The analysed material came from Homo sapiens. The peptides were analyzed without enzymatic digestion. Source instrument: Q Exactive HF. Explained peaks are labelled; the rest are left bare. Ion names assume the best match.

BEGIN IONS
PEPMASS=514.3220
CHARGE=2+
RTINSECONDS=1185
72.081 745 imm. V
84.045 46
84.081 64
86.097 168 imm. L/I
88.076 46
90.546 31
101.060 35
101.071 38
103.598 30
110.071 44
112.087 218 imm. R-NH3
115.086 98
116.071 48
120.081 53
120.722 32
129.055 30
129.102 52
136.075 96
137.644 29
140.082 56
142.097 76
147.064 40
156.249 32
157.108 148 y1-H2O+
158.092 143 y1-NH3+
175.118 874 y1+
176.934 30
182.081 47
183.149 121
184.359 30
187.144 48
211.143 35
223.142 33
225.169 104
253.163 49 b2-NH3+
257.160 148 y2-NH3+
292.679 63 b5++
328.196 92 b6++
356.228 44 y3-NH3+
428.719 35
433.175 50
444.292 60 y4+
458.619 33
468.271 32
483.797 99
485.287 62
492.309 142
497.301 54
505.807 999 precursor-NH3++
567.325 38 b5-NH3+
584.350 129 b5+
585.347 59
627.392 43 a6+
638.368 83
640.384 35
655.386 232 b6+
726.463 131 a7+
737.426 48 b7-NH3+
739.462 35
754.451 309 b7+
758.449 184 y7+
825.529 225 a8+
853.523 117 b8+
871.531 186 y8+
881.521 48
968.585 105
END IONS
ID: RLTNVAVVR
Estimated confidence: 0.99
Calculated monoisotopic mass: 1026.6298 Da
Share of listed intensity explained: 70%
Cleavages seen: 6 of 8
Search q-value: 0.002
Protein match: Ribosome maturation protein SBDS (SBDS, Q9Y3A5)
Protein positions: 11-19
Protein's organism: Homo sapiens
Measured neutral mass: 1026.629 Da